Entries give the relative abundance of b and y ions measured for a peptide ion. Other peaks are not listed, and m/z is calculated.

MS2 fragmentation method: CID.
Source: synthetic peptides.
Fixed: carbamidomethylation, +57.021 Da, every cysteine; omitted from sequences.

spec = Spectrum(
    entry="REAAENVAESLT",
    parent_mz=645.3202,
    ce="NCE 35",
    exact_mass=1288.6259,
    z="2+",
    mass_to_charge=[520.261, 585.791, 529.249, 970.459, 770.379, 1057.491, 485.733, 841.416, 320.182, 449.224, 557.268, 421.212, 233.150, 733.373, 619.330, 428.225, 1170.575, 862.415, 357.188, 671.311, 1004.490, 385.693, 286.151, 933.452],
    y=[100, 95, 55, 35, 33, 22, 18, 14, 6, 6, 5, 4, 3, 3, 3, 2, 2, 2, 2, 1, 1, 1, 1, 1],
    annotation=["y5", "b11^2+", "b10^2+", "b9", "b7", "b10", "b9^2+", "b8", "y3", "y4", "b5", "b8^2+", "y2", "y7", "y6", "b4", "b11", "y8", "b3", "b6", "y10", "b7^2+", "b2", "y9"]
)

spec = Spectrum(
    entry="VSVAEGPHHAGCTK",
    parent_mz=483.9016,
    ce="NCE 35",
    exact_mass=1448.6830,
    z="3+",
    mass_to_charge=[632.299, 582.764, 675.815, 547.246, 187.108, 405.687, 454.214, 465.213, 357.213, 673.309, 536.250, 286.176, 337.158, 389.198, 457.728, 543.277, 810.368, 652.296, 777.389, 964.442, 493.246, 408.191, 640.330, 248.160, 521.757, 601.772, 907.420, 147.113, 482.725, 204.599, 1093.484, 914.448, 486.256, 233.110],
    y=[100, 53, 49, 14, 10, 10, 7, 4, 3, 3, 2, 2, 2, 1, 1, 1, 1, 1, 1, 1, 1, 1, 1, 1, 1, 1, 1, 1, 1, 1, 1, 1, 1, 1],
    annotation=["y12^2+", "y11^2+", "y13^2+", "y10^2+", "b2", "y7^2+", "y8^2+", "y4", "b4", "y6", "y5", "b3", "y6^2+", "b8^2+", "b9^2+", "b6", "y7", "b13^2+", "b8", "y9", "b10^2+", "y3", "b7", "y2", "b11^2+", "b12^2+", "y8", "y1", "y9^2+", "y3^2+", "y10", "b9", "b5", "y4^2+"]
)

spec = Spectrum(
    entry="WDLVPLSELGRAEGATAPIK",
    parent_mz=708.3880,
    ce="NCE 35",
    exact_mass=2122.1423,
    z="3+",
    mass_to_charge=[805.449, 911.525, 854.983, 415.198, 514.266, 940.477, 302.114, 657.393, 535.801, 700.381, 592.343, 756.923, 811.435, 989.026, 786.436, 357.250, 857.473, 529.334, 733.886, 428.287, 633.846, 507.291, 669.364, 329.200, 797.915, 883.957, 600.372, 429.240, 848.439, 611.319, 1053.562, 724.403, 762.396, 1110.583, 393.721, 260.197, 1070.595, 1466.764, 1183.679, 1266.684],
    y=[100, 19, 14, 10, 10, 6, 6, 4, 1, 1, 1, 1, 1, 1, 1, 1, 1, 1, 1, 1, 1, 1, 1, 1, 1, 1, 1, 1, 1, 1, 1, 1, 1, 1, 1, 1, 1, 1, 1, 1],
    annotation=["y16^2+", "y18^2+", "y17^2+", "b3", "b4", "b8", "b2", "y7", "y11^2+", "y14^2+", "y12^2+", "y15^2+", "b7", "b19^2+", "y8", "y3", "y9", "y5", "b13^2+", "y4", "b11^2+", "y10^2+", "b12^2+", "y7^2+", "b15^2+", "b17^2+", "y6", "y9^2+", "b16^2+", "b5", "b9", "b6", "b14^2+", "b10", "y8^2+", "y2", "y11", "b13", "y12", "b11"]
)

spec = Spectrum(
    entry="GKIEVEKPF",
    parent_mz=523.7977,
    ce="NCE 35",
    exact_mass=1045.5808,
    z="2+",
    mass_to_charge=[861.472, 263.139, 748.388, 784.456, 186.124, 619.345, 299.208, 391.234, 656.361, 428.250, 441.258, 264.163, 495.287, 431.239, 527.319, 166.086, 881.509, 310.176],
    y=[100, 90, 82, 65, 50, 46, 32, 27, 22, 21, 14, 11, 7, 7, 3, 3, 1, 1],
    annotation=["y7", "y2", "y6", "b7", "b2", "y5", "b3", "y3", "b6", "b4", "b8^2+", "b5^2+", "y8^2+", "y7^2+", "b5", "y1", "b8", "y5^2+"]
)

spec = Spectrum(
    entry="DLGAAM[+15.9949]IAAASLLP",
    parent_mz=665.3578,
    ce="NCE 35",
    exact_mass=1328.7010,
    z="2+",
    mass_to_charge=[1214.645, 1214.681, 1101.561, 1101.597, 901.445, 902.502, 229.118, 229.155, 830.408, 429.271, 642.382, 988.477, 759.371, 575.249, 571.345, 688.333, 500.308, 755.466, 357.177, 428.214, 973.539, 286.140, 342.239, 1044.576],
    y=[100, 100, 39, 39, 10, 5, 4, 4, 4, 4, 4, 4, 3, 3, 3, 2, 2, 2, 1, 1, 1, 1, 1, 1],
    annotation=["b13", "y13", "b12", "y12", "b10", "y9", "b2", "y2", "b9", "y4", "y7", "b11", "b8", "b6", "y6", "b7", "y5", "y8", "b4", "b5", "y10", "b3", "y3", "y11"]
)

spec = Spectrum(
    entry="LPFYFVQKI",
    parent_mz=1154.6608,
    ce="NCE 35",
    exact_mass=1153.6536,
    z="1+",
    mass_to_charge=[1023.566, 767.413, 895.471, 797.456, 1041.577, 668.344, 944.524, 521.276, 634.392, 487.324, 388.255, 358.213],
    y=[100, 67, 64, 29, 21, 20, 13, 9, 7, 5, 3, 1],
    annotation=["b8", "b6", "b7", "y6", "y8", "b5", "y7", "b4", "y5", "y4", "y3", "b3"]
)

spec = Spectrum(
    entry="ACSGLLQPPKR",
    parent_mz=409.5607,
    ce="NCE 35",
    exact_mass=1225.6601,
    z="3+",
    mass_to_charge=[498.303, 232.075, 454.787, 497.319, 489.213, 369.735, 578.319, 319.107, 400.267, 249.163, 426.277, 625.378, 602.297, 313.193, 175.119, 376.129, 730.355, 738.462, 303.214, 152.111, 908.568, 851.546],
    y=[100, 18, 13, 9, 8, 7, 5, 3, 2, 2, 2, 1, 1, 1, 1, 1, 1, 1, 1, 1, 1, 1],
    annotation=["y9^2+", "b2", "y8^2+", "y4", "b5", "y6^2+", "y10^2+", "b3", "y3", "y4^2+", "y7^2+", "y5", "b6", "y5^2+", "y1", "b4", "b7", "y6", "y2", "y2^2+", "y8", "y7"]
)